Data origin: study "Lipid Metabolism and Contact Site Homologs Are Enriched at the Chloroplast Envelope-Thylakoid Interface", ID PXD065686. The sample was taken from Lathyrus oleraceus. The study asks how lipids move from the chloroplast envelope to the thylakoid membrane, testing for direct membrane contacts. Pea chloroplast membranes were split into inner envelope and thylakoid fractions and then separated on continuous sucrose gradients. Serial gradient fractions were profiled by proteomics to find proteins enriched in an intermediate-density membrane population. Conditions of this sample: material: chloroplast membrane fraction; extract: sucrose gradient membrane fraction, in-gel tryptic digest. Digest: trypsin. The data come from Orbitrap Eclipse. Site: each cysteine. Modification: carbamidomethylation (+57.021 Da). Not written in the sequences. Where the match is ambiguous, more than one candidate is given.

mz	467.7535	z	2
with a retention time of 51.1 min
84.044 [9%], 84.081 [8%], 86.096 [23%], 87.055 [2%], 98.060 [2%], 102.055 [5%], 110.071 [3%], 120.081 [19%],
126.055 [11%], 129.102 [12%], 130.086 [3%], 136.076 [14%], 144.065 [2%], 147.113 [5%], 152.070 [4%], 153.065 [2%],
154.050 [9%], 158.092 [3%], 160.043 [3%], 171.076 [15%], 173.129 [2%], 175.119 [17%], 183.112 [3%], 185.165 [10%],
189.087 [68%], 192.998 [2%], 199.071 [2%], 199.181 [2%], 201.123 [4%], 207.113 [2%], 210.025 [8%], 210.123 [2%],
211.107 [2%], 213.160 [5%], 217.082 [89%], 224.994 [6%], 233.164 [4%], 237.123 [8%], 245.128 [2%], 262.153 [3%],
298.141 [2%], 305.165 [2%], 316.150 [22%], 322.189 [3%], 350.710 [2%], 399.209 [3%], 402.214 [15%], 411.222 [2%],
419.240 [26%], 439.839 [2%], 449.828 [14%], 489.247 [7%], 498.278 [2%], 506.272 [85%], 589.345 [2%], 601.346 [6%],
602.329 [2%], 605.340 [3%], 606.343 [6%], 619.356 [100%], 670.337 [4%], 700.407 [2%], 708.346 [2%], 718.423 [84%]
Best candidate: SEVLSPFR
Match confidence: very strong, 99%
Mods: none
Molecular formula: C42H67N11O13
Calculated mass: 933.4920 Da
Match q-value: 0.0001
Source protein: Protein LOW PSII ACCUMULATION 1, chloroplastic (KIW84_061779, A0A9D4W6R8)
Protein positions: 74-81
Protein's organism: Pisum sativum
Interpreted peaks:
84.044,Imm-E-H2O
86.096,Imm-L/I
102.055,Imm-E
120.081,Imm-F
158.092,y1-NH3
173.129,int LS-CO
175.119,y1
183.112,int LS-H2O
185.165,int VL-CO
189.087,a2
199.071,b2-H2O
201.123,int LS
213.160,int VL
217.082,b2
245.128,y4-NH3++
298.141,b3-H2O
305.165,y2-NH3
316.150,b3
322.189,y2
350.710,y6-H2O++
402.214,y3-NH3
411.222,b4-H2O
419.240,y3
489.247,y4-NH3
506.272,y4
601.346,y5-H2O
602.329,y5-NH3
619.356,y5
700.407,y6-H2O
718.423,y6